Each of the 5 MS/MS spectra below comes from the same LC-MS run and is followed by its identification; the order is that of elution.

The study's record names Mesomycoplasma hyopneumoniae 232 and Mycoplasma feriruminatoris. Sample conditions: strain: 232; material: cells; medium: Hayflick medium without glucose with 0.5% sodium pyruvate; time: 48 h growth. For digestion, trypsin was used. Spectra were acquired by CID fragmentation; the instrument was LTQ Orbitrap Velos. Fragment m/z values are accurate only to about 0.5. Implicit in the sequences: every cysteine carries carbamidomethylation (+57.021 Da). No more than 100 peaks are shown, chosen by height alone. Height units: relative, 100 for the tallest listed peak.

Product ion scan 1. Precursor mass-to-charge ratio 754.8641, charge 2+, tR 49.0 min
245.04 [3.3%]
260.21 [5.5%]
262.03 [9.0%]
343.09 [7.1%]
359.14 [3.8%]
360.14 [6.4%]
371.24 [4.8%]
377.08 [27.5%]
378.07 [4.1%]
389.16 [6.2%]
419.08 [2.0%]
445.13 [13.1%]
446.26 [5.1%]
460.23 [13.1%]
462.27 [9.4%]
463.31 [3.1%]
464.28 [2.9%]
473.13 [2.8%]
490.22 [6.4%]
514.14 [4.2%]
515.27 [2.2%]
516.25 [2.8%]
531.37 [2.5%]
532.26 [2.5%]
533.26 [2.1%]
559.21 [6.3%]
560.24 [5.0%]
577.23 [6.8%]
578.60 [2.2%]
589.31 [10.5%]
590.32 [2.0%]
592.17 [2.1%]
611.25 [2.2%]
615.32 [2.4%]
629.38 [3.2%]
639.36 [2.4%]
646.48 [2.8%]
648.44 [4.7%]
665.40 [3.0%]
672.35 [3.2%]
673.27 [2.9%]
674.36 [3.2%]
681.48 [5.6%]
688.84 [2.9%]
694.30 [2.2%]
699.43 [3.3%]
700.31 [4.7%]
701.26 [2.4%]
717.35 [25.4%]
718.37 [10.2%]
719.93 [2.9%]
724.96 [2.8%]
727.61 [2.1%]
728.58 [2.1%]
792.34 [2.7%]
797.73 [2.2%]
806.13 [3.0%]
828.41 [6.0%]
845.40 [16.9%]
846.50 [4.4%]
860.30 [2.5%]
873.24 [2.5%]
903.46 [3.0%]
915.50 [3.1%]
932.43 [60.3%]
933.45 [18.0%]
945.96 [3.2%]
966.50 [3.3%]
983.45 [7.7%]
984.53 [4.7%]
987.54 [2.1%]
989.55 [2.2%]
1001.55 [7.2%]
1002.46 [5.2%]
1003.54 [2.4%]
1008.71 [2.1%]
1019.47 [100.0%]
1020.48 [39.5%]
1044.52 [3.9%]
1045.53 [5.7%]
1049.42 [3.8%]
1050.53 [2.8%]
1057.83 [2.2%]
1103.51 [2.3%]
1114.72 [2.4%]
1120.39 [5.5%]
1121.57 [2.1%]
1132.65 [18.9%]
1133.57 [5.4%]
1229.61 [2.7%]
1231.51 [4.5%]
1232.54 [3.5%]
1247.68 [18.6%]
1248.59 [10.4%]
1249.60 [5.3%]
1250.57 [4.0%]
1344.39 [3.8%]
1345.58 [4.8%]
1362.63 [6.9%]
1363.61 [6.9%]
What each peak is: 260.21 -> y2 +IK, 389.16 -> y3 +E, 460.23 -> y4 +A, 589.31 -> y5 +E, 717.35 -> y6 +Q, 845.40 -> y7 +Q, 932.43 -> y8 +S, 1019.47 -> y9 +S, 1132.65 -> y10 +L, 1247.68 -> y11 +D, 262.03 -> b2 +FN, 377.08 -> b3 +D, 490.22 -> b4 +L, 577.23 -> b5 +S, 792.34 -> b7 +SQ, 1049.42 -> b9 +QE, 1120.39 -> b10 +A, 1362.63 -> b12 +EI, 371.24 -> y3-H2O, 699.43 -> y6-H2O, 700.31 -> y6-NH3, 828.41 -> y7-NH3, 1001.55 -> y9-H2O, 1229.61 -> y11-H2O, 245.04 -> b2-NH3, 360.14 -> b3-NH3, 473.13 -> b4-NH3, 559.21 -> b5-H2O, 903.46 -> b8-NH3, 1103.51 -> b10-NH3, 1231.51 -> b11-H2O, 1345.58 -> b12-NH3, 462.27 -> a4, 378.07 -> b3 M+1, 590.32 -> y5 M+1, 701.26 -> y6-NH3 M+1, 718.37 -> y6 M+1, 846.50 -> y7 M+1, 933.45 -> y8 M+1, 1020.48 -> y9 M+1, 1050.53 -> b9 M+1, 1121.57 -> b10 M+1, 1133.57 -> y10 M+1, 1248.59 -> y11 M+1, 1363.61 -> b12 M+1
Match: FNDLSSQQEAEIK
Chance of being right: 99%
Competing matches: none
Modified residues: none | Formula: C64H101N17O25 | Bonds covered: 11 of 12 | Order taken from the database: F1-N2

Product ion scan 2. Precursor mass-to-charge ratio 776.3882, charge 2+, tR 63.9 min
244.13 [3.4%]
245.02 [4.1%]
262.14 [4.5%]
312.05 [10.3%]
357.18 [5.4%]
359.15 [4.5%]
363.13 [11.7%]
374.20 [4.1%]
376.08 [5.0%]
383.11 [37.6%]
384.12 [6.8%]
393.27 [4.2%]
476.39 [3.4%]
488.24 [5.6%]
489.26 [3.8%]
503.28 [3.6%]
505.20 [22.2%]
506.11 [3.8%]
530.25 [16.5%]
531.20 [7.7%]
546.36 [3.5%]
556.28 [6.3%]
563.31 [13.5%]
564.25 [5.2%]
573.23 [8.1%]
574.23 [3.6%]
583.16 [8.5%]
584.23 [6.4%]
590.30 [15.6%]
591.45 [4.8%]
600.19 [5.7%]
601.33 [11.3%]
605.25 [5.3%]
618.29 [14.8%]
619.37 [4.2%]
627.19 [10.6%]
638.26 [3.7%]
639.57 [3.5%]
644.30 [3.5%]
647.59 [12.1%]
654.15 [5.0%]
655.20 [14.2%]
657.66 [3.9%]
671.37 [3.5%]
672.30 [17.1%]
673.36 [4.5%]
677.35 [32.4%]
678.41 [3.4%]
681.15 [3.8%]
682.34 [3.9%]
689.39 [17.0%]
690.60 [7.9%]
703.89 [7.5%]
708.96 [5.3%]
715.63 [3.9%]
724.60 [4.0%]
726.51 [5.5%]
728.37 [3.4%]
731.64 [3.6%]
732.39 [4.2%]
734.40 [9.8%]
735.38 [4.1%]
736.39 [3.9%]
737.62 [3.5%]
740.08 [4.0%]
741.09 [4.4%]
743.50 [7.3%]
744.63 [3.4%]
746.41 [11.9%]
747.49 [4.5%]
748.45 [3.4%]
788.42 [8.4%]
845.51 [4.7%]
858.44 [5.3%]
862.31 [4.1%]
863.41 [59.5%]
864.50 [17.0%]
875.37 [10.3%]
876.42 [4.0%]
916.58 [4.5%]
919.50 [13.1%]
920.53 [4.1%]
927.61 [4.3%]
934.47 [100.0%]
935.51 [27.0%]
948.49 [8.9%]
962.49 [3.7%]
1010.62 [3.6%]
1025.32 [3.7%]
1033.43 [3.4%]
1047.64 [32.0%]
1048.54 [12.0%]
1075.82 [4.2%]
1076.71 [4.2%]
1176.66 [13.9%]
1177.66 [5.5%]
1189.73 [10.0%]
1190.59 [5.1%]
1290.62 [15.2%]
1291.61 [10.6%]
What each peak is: 363.13 -> y3 +TDK, 476.39 -> y4 +I, 590.30 -> y5 +N, 677.35 -> y6 +S, 383.11 -> y7²⁺ +S, 863.41 -> y8 +V, 934.47 -> y9 +A, 1047.64 -> y10 +I, 1176.66 -> y11 +E, 376.08 -> b3 +NFN, 505.20 -> b4 +E, 618.29 -> b5 +I, 689.39 -> b6 +A, 788.42 -> b7 +V, 875.37 -> b8 +S, 962.49 -> b9 +S, 573.23 -> y5-NH3, 746.41 -> y7-H2O, 845.51 -> y8-H2O, 359.15 -> b3-NH3, 488.24 -> b4-NH3, 600.19 -> b5-H2O, 601.33 -> b5-NH3, 671.37 -> b6-H2O, 672.30 -> b6-NH3, 858.44 -> b8-NH3, 1290.62 -> y12 or b12, 506.11 -> b4 M+1, 574.23 -> y5-NH3 M+1, 591.45 -> y5 M+1, 619.37 -> b5 M+1, 673.36 -> b6-NH3 M+1, 678.41 -> y6 M+1, 747.49 -> y7-H2O M+1, 864.50 -> y8 M+1, 876.42 -> b8 M+1, 935.51 -> y9 M+1, 1048.54 -> y10 M+1, 1177.66 -> y11 M+1
Match: NFNEIAVSSNITDK
Chance of being right: 99%
Competing matches: none
Modified residues: none | Formula: C66H106N18O25 | Bonds covered: 9 of 13 | Order taken from the database: N1-N3, T12-K14

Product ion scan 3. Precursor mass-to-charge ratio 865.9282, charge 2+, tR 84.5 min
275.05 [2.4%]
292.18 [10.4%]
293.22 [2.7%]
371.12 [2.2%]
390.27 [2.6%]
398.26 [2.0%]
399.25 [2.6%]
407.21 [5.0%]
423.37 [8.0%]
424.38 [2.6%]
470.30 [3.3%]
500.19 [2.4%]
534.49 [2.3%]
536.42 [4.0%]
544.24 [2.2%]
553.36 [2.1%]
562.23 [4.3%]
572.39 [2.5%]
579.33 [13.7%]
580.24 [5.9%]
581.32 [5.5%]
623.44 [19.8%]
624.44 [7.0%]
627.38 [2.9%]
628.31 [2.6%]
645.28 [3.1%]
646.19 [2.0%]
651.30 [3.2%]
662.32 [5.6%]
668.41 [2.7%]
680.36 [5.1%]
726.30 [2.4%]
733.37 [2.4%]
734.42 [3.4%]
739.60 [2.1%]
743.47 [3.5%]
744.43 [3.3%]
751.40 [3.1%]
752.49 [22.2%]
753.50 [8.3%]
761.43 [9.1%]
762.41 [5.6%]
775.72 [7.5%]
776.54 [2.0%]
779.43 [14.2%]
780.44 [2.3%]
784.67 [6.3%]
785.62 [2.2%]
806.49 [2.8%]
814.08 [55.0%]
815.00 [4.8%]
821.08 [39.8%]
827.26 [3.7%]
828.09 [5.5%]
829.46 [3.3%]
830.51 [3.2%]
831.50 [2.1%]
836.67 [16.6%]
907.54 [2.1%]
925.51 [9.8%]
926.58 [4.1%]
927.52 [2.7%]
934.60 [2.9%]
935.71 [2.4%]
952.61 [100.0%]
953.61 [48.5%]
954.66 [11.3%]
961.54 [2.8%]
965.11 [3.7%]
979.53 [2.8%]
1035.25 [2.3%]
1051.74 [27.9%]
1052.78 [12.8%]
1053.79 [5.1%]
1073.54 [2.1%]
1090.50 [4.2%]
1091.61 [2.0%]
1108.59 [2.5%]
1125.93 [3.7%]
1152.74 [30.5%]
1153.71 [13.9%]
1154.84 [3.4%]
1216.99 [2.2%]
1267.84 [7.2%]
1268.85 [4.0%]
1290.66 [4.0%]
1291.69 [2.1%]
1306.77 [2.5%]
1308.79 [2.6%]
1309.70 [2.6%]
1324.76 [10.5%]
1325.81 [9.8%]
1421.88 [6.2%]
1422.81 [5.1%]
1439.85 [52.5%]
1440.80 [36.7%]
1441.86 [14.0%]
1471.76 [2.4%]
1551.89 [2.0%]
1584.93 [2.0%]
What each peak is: 423.37 -> y3 +YLK, 536.42 -> y4 +L, 623.44 -> y5 +S, 752.49 -> y6 +E, 952.61 -> y8 +SL, 1051.74 -> y9 +V, 1152.74 -> y10 +T, 1267.84 -> y11 +D, 1324.76 -> y12 +G, 1439.85 -> y13 +D, 292.18 -> b2 +YQ, 407.21 -> b3 +D, 579.33 -> b5 +GD, 680.36 -> b6 +T, 779.43 -> b7 +V, 979.53 -> b9 +SL, 1108.59 -> b10 +E, 1308.79 -> b12 +SL, 1471.76 -> b13 +Y, 1584.93 -> b14 +L, 734.42 -> y6-H2O, 934.60 -> y8-H2O, 1306.77 -> y12-H2O, 1421.88 -> y13-H2O, 390.27 -> b3-NH3, 562.23 -> b5-NH3, 662.32 -> b6-H2O, 761.43 -> b7-H2O, 961.54 -> b9-H2O, 1090.50 -> b10-H2O, 1290.66 -> b12-H2O, 751.40 -> a7, 424.38 -> y3 M+1, 580.24 -> b5 M+1, 624.44 -> y5 M+1, 753.50 -> y6 M+1, 780.44 -> b7 M+1, 953.61 -> y8 M+1, 1052.78 -> y9 M+1, 1153.71 -> y10 M+1, 1268.85 -> y11 M+1, 1309.70 -> b12 M+1, 1325.81 -> y12 M+1, 1440.80 -> y13 M+1
Match: YQDGDTVSLESLYLK
Chance of being right: 99%
Competing matches: none
Modified residues: none | Formula: C77H119N17O28 | Bonds covered: 12 of 14 | Order taken from the database: Y1-Q2, S8-L9

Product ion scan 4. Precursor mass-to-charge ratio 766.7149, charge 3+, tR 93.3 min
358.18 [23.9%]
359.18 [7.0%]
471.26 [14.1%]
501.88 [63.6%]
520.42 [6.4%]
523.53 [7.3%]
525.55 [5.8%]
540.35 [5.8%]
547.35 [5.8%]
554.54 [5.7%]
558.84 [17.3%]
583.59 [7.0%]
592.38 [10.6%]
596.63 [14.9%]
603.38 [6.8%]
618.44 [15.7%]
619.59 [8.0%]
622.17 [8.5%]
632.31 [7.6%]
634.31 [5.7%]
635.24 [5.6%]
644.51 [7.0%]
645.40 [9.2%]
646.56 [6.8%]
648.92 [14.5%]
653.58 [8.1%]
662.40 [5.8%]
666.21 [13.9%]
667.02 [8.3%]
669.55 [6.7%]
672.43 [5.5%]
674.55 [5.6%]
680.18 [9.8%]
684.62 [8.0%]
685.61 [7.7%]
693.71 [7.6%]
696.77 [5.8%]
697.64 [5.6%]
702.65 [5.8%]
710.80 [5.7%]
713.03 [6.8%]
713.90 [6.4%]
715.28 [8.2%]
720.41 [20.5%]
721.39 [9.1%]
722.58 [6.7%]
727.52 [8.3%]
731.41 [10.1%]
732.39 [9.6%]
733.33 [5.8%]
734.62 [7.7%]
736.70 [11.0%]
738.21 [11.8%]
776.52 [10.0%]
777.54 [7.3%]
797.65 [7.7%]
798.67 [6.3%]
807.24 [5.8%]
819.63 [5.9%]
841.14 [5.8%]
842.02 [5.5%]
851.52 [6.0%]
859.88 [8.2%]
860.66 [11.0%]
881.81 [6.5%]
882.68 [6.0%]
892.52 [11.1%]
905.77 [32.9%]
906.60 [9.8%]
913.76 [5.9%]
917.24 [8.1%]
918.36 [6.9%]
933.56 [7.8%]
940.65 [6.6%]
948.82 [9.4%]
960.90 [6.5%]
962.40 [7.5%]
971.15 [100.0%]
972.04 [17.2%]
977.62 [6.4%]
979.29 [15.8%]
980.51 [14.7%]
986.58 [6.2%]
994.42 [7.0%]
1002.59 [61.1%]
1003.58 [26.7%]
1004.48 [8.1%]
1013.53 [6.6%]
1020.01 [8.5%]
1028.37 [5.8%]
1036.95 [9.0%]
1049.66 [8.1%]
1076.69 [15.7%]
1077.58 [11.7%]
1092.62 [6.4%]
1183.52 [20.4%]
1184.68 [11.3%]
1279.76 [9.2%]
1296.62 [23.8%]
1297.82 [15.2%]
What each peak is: 358.18 -> y3 +PNK, 471.26 -> y4 +I, 618.44 -> y5 +F, 776.52 -> y7 +AS, 1002.59 -> y9 +PE, 501.88 -> y9²⁺, 738.21 -> y13²⁺, 547.35 -> b5, 1183.52 -> b10, 592.38 -> b10²⁺, 1296.62 -> b11 +I, 648.92 -> b11²⁺, 971.15 -> b17²⁺, 1076.69 -> b19²⁺ +PN, 905.77 -> b16-H2O²⁺, 359.18 -> y3 M+1, 619.59 -> y5 M+1, 1003.58 -> y9 M+1, 1184.68 -> b10 M+1, 1297.82 -> b11 M+1
Match: FNLATNYTEEIPEASFIPNK
Chance of being right: 99%
Competing matches: none
Modified residues: none | Formula: C105H156N24O34 | Bonds covered: 9 of 19 | Order taken from the database: F1-T5, N6-Y7, T8-E10, P12-E13, A14-S15, P18-N19

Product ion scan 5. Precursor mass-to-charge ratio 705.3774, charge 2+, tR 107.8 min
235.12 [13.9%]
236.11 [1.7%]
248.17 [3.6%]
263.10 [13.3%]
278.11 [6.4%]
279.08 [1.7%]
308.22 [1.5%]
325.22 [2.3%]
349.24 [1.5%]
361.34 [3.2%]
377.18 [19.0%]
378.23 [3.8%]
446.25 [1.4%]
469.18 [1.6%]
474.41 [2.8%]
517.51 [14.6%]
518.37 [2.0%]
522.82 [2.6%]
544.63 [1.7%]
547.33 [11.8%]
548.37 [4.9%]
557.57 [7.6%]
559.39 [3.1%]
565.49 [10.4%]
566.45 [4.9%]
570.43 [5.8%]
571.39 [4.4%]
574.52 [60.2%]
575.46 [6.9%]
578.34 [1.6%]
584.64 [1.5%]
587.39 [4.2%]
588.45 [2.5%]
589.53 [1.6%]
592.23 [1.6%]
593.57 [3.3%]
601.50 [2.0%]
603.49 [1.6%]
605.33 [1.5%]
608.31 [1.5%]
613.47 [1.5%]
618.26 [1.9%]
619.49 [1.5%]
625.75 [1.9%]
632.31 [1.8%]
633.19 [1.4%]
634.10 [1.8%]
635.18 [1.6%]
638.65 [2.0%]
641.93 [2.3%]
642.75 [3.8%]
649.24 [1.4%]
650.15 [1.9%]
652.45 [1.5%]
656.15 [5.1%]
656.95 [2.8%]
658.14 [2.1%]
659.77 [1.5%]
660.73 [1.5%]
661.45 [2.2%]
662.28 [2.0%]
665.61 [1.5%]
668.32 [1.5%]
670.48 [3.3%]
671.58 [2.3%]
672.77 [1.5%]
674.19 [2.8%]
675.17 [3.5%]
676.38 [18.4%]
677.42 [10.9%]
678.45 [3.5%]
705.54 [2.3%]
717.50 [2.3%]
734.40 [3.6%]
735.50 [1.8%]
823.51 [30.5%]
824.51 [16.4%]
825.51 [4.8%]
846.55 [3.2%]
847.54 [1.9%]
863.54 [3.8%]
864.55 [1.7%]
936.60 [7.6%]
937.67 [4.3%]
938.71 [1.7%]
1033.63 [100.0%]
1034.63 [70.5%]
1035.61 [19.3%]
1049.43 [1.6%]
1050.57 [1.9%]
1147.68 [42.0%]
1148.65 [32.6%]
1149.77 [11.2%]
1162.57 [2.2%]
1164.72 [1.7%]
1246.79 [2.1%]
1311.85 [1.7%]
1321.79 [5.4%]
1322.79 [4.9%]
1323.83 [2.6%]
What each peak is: 248.17 -> y2 +TK, 361.34 -> y3 +I, 547.33 -> y4 +W, 676.38 -> y5 +E, 823.51 -> y6 +F, 936.60 -> y7 +L, 1033.63 -> y8 +P, 517.51 -> y8²⁺, 1147.68 -> y9 +N, 574.52 -> y9²⁺, 263.10 -> b2 +VY, 377.18 -> b3 +N, 474.41 -> b4 +P, 587.39 -> b5 +L, 734.40 -> b6 +F, 863.54 -> b7 +E, 1162.57 -> b9 +WI, 565.49 -> y9-H2O²⁺, 570.43 -> b5-NH3, 717.50 -> b6-NH3, 846.55 -> b7-NH3, 1246.79 -> b10-NH3, 235.12 -> a2, 559.39 -> a5, 378.23 -> b3 M+1, 548.37 -> y4 M+1, 735.50 -> b6 M+1, 824.51 -> y6 M+1, 847.54 -> b7-NH3 M+1, 864.55 -> b7 M+1, 937.67 -> y7 M+1, 1034.63 -> y8 M+1, 1148.65 -> y9 M+1
Match: VYNPLFEWITK
Chance of being right: 99%
Competing matches: none
Modified residues: none | Formula: C70H100N14O17 | Bonds covered: 8 of 10 | Order taken from the database: V1-Y2, T10-K11